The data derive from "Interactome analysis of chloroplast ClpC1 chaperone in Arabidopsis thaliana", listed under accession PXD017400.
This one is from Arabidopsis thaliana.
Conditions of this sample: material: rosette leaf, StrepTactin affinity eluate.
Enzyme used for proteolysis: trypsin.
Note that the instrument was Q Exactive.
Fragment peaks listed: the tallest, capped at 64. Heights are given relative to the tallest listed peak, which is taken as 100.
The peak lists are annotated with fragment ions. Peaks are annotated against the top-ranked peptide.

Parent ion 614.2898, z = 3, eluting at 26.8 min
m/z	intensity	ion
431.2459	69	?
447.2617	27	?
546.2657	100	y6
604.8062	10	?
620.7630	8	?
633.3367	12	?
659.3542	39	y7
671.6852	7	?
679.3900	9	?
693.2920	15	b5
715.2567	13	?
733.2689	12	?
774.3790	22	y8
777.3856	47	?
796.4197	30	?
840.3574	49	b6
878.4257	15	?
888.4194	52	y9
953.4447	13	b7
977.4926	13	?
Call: KMC(+57.02)C(+57.02)LFINDLDAGAGR [0.90]
Modified residues: carbamidomethylation on C3 and carbamidomethylation on C4; Precursor error: +2.5 ppm; Intensity explained: 52%; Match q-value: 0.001; Neutral mass: 1839.848 Da; Order not fixed by the main ion series: K1-L5, D11-R16